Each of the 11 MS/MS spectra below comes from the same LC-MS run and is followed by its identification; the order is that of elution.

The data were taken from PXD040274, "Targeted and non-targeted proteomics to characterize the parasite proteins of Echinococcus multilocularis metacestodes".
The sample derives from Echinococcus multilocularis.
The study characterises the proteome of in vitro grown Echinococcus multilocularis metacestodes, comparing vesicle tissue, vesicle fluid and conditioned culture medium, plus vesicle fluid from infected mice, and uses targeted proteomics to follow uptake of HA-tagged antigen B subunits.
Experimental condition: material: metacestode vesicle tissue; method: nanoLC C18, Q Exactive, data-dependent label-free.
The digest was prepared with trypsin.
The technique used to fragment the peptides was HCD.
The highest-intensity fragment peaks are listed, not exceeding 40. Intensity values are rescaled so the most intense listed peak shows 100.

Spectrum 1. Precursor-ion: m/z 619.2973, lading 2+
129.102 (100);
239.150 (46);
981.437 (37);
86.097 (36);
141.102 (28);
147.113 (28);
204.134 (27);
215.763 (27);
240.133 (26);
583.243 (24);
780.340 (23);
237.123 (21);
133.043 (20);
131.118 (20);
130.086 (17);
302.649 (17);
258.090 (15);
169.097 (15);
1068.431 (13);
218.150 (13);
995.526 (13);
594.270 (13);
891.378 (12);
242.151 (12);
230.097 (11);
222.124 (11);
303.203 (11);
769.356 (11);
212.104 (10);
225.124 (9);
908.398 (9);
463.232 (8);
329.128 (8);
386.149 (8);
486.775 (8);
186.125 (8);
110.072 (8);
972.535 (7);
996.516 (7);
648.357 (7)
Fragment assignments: 147.113 is y1, 218.150 is y2, 769.356 is y6, 981.437 is y8, 129.102 is y1-H2O, 130.086 is y1-NH3, 239.150 is b2-H2O, 240.133 is b2-NH3, 86.097 is immonium L/I, 133.043 is immonium C(cam)
Interpretation: QKPDYDC(cam)IAK - 90%
Modified residues: carbamidomethylation on C7 | Elemental formula: C53H84N14O18S | Error: -0.7 ppm | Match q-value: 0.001
Likely also present: APC(cam)QGEMC(cam)VGK, charge 2, m/z 618.76; its peaks: 169.097 is b2, 204.134 is y2, 303.203 is y3, 329.128 is b3, 463.232 is y4, 594.270 is y5, 780.340 is y7, 908.398 is y8, 1068.431 is y9

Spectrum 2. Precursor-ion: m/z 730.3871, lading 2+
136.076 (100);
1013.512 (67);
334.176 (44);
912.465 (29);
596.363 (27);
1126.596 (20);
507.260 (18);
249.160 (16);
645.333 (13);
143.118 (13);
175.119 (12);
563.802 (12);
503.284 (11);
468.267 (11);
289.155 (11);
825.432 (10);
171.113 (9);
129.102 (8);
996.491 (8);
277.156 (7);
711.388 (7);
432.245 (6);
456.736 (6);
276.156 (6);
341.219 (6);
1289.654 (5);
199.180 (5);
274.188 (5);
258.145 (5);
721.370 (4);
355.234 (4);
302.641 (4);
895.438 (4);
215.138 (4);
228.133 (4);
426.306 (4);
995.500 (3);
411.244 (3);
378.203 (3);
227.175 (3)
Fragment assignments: 175.119 is y1, 274.188 is y2, 411.244 is y3, 468.267 is y4, 596.363 is y5, 711.388 is y6, 825.432 is y7, 912.465 is y8, 456.736 is y8²⁺, 1013.512 is y9, 507.260 is y9²⁺, 1126.596 is y10, 563.802 is y10²⁺, 1289.654 is y11, 645.333 is y11²⁺, 171.113 is b2, 334.176 is b3, 895.438 is y8-NH3, 995.500 is y9-H2O, 996.491 is y9-NH3, 143.118 is a2, 215.138 is IT internal, 249.160 is LY-CO internal, 277.156 is LY internal, 378.203 is YIT internal, 136.076 is immonium Y
Interpretation: GLYITSNDKGHVR - 99%
Modified residues: none | Elemental formula: C63H102N20O20 | Error: +1.2 ppm | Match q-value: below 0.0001

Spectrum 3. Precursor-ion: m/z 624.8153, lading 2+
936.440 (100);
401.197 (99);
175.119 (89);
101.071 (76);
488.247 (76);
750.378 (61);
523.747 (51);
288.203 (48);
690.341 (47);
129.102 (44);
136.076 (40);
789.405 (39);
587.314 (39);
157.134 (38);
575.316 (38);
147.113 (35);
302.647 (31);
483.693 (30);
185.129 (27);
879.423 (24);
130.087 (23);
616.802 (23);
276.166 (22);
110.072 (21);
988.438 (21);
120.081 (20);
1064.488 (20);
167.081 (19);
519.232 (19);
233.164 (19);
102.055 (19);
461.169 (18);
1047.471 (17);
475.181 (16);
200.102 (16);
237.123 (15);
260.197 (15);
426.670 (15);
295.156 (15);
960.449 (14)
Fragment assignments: 175.119 is y1, 488.247 is y4, 587.314 is y5, 750.378 is y6, 879.423 is y7, 936.440 is y8, 1064.488 is y9, 185.129 is b2, 1047.471 is y9-NH3, 523.747 is y9-H2O²⁺, 157.134 is a2, 200.102 is AQ internal, 101.071 is immonium Q, 102.055 is immonium E, 136.076 is immonium Y
Interpretation: LAQGEYVSPER - 99%
Modified residues: none | Elemental formula: C54H85N15O19 | Error: +1.1 ppm | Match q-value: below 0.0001

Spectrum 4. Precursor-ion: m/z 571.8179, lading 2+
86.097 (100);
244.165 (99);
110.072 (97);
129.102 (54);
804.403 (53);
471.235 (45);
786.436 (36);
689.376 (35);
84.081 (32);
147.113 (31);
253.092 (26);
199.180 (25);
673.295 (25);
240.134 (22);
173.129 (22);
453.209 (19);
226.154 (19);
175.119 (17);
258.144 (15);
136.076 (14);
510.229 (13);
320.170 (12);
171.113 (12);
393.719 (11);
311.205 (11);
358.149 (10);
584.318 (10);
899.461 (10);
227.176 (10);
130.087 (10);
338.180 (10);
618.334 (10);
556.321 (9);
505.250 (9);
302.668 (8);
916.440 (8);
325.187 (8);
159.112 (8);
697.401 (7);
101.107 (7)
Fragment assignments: 147.113 is y1, 244.165 is y2, 227.176 is b2, 584.318 is b5, 697.401 is b6, 899.461 is b8, 129.102 is y1-H2O, 130.087 is y1-NH3, 226.154 is y2-H2O, 199.180 is a2, 556.321 is a5, 358.149 is YGH internal, 471.235 is LYGH internal, 84.081 is immonium K-NH3, 86.097 is immonium L/I, 101.107 is immonium K, 110.072 is immonium H, 136.076 is immonium Y
Interpretation: ILYGHLSDPK - 90%
Modified residues: none | Elemental formula: C53H83N13O15 | Error: +7.1 ppm | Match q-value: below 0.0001
Likely also present: SLHDALC(cam)VAR, charge 2, m/z 571.29; its peaks: 175.119 is y1, 338.180 is b3, 453.209 is b4, 618.334 is y5, 689.376 is y6, 804.403 is y7

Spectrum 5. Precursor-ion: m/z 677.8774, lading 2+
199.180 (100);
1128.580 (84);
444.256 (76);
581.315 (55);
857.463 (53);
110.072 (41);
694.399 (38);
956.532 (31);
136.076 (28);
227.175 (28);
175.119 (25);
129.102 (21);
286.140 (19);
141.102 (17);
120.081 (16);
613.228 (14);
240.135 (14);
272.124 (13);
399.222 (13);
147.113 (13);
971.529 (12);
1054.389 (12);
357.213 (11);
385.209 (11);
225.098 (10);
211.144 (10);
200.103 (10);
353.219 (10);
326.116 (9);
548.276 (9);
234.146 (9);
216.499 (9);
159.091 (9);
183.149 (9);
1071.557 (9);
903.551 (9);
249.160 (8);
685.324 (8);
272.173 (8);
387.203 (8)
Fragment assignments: 175.119 is y1, 444.256 is y4, 581.315 is y5, 694.399 is y6, 857.463 is y7, 956.532 is y8, 1071.557 is y9, 1128.580 is y10, 227.175 is b2, 399.222 is b4, 199.180 is a2, 272.124 is GDV internal, 286.140 is IGD internal, 385.209 is IGDV internal, 110.072 is immonium H, 136.076 is immonium Y
Interpretation: IIGDVYLHPTAR - 99%
Modified residues: none | Elemental formula: C62H99N17O17 | Error: -0.2 ppm | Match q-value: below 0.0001

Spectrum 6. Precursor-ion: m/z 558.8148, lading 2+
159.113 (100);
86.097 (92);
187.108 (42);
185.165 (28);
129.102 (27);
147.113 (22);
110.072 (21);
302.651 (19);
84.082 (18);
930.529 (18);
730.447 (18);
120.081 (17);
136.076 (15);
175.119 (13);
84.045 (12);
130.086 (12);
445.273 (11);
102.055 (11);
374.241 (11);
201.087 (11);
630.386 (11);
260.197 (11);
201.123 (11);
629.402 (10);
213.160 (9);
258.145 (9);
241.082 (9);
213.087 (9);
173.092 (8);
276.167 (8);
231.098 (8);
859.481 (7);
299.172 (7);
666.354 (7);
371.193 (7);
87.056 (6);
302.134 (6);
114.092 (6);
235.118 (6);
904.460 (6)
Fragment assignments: 147.113 is y1, 260.197 is y2, 374.241 is y3, 445.273 is y4, 629.402 is y6, 730.447 is y7, 859.481 is y8, 930.529 is y9, 187.108 is b2, 258.145 is b3, 129.102 is y1-H2O, 130.086 is y1-NH3, 159.113 is a2, 173.092 is TA internal, 201.087 is AE internal, 213.087 is ET-H2O internal, 231.098 is ET internal, 299.172 is LAN internal, 302.134 is AET internal, 84.045 is immonium E-H2O, 84.082 is immonium K-NH3, 86.097 is immonium L/I, 87.056 is immonium N, 102.055 is immonium E
Interpretation: SVAETALANLK - 99%
Modified residues: none | Elemental formula: C48H85N13O17 | Error: -3.2 ppm | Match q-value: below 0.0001

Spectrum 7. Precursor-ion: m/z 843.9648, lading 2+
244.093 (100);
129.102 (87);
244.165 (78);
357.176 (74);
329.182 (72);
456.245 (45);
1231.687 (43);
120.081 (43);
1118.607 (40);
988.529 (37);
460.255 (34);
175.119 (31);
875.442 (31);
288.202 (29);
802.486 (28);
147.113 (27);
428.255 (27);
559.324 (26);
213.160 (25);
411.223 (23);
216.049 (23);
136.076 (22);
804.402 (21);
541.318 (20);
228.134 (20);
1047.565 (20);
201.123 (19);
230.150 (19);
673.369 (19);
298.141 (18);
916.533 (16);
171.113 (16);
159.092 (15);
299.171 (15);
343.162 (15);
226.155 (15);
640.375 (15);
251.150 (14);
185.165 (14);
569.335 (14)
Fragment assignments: 147.113 is y1, 244.165 is y2, 802.486 is y7, 916.533 is y8, 1047.565 is y9, 1118.607 is y10, 1231.687 is y11, 244.093 is b3, 357.176 is b4, 456.245 is b5, 569.335 is b6, 640.375 is b7, 129.102 is y1-H2O, 226.155 is y2-H2O, 329.182 is a4, 185.165 is LV-CO internal, 213.160 is LV internal, 460.255 is PSFK internal, 559.324 is PSFKV internal, 120.081 is immonium F
Interpretation: AGDLVLAMNPSFKVPK - 99%
Modified residues: none | Elemental formula: C77H127N19O21S | Error: -1.4 ppm | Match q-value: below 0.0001

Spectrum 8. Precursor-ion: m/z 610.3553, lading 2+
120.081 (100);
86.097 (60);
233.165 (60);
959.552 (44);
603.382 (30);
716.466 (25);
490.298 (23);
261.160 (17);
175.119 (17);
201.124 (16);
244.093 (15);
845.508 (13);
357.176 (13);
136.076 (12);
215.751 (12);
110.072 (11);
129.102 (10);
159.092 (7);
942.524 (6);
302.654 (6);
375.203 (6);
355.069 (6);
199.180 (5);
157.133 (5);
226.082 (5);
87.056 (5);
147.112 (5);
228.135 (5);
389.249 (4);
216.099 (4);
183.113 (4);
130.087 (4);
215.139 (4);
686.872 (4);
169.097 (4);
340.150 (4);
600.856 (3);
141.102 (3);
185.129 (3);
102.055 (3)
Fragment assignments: 175.119 is y1, 389.249 is y3, 490.298 is y4, 603.382 is y5, 716.466 is y6, 845.508 is y7, 959.552 is y8, 261.160 is b2, 375.203 is b3, 942.524 is y8-NH3, 233.165 is a2, 215.139 is IT internal, 216.099 is NE-CO internal, 226.082 is NE-H2O internal, 228.135 is LN internal, 244.093 is NE internal, 357.176 is LNE internal, 86.097 is immonium L/I, 87.056 is immonium N, 102.055 is immonium E, 120.081 is immonium F
Interpretation: FLNELITTLR - 99%
Modified residues: none | Elemental formula: C56H94N14O16 | Error: -1.0 ppm | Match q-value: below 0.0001

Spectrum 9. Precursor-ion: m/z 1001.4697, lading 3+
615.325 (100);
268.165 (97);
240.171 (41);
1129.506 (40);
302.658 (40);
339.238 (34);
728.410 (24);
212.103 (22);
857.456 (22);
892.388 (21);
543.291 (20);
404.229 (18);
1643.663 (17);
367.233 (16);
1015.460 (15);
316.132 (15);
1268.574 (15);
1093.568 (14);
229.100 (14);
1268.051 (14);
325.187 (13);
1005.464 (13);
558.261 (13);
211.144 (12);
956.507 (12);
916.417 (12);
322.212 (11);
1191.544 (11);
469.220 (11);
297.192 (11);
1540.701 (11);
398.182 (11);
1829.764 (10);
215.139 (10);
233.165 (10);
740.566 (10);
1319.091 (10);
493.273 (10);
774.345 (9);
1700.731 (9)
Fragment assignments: 404.229 is y3, 615.325 is y5, 728.410 is y6, 857.456 is y7, 956.507 is y8, 1093.568 is y9, 1540.701 is y14, 1700.731 is y15, 1015.460 is y18²⁺, 1129.506 is y20²⁺, 268.165 is b3, 367.233 is b4, 493.273 is b6-H2O, 240.171 is a3, 339.238 is a4, 211.144 is PI internal, 212.103 is PN internal, 229.100 is PM internal, 316.132 is PMS internal, 325.187 is LPN internal, 398.182 is PNW internal, 469.220 is PNWA internal, 558.261 is PMSLE internal
Interpretation: GPIVGSSFPMSLEC(cam)GGSMDHVELPNWAK - 90%
Modified residues: carbamidomethylation on C14 | Elemental formula: C131H200N34O41S3 | Error: +3.3 ppm | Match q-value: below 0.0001

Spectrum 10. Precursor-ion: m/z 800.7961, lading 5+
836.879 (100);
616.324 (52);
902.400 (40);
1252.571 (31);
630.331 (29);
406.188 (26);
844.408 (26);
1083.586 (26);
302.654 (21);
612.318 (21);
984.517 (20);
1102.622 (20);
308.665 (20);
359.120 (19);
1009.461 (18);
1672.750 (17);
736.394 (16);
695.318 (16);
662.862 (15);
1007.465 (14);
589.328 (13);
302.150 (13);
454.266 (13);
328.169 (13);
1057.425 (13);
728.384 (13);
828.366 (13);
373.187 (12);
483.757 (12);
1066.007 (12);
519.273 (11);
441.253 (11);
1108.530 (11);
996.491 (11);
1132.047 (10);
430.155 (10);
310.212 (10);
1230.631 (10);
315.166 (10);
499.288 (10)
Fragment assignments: 406.188 is y3, 519.273 is y4, 616.324 is y5, 308.665 is y5²⁺, 844.408 is y8, 1007.465 is y9, 1108.530 is y10, 1252.571 is y12, 695.318 is y13²⁺, 1672.750 is y16, 836.879 is y16²⁺, 902.400 is y17²⁺, 1009.461 is y19²⁺, 1066.007 is y20²⁺, 499.288 is b6, 630.331 is b7, 984.517 is b11, 1083.586 is b12, 828.366 is y16-NH3²⁺, 612.318 is b7-H2O, 315.166 is LSGG internal, 328.169 is MPV internal, 359.120 is NDE internal, 430.155 is ANDE internal, 441.253 is LMPV internal, 454.266 is PVSAV internal
Interpretation: ALSGGLMPVSAVLANDEIMLTIMPGEHGSTYGGNPLAC(cam)R - 90%
Modified residues: carbamidomethylation on C38 | Elemental formula: C171H279N47O55S4 | Error: +2.0 ppm | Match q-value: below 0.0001

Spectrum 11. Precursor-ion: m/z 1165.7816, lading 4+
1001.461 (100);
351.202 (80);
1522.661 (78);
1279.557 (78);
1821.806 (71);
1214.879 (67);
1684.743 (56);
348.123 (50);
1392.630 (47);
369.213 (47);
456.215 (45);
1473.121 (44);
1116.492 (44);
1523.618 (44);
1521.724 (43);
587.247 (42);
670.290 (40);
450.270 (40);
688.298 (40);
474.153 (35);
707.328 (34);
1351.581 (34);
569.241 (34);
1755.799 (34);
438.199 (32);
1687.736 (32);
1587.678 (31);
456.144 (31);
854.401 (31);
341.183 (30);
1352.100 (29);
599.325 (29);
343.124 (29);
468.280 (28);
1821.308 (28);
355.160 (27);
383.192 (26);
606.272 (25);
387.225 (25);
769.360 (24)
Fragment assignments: 606.272 is y4, 707.328 is y5, 854.401 is y6, 1001.461 is y7, 1116.492 is y8, 1279.557 is y9, 1392.630 is y10, 1684.743 is y12, 1755.799 is y13, 1587.678 is y25²⁺, 1687.736 is y27²⁺, 1821.308 is y30²⁺, 348.123 is b3, 587.247 is b6-H2O, 688.298 is b7-H2O, 1821.806 is b33-NH3²⁺, 369.213 is PAVT internal, 383.192 is DVPA internal, 468.280 is PAVTV internal, 599.325 is PAVTVM internal
Interpretation: TMDGSLTVDVPAVTVMVNEHDEEAINHAYEIYDFFTNMWR - 90%
Modified residues: none | Elemental formula: C206H303N51O67S3 | Error: -1.3 ppm | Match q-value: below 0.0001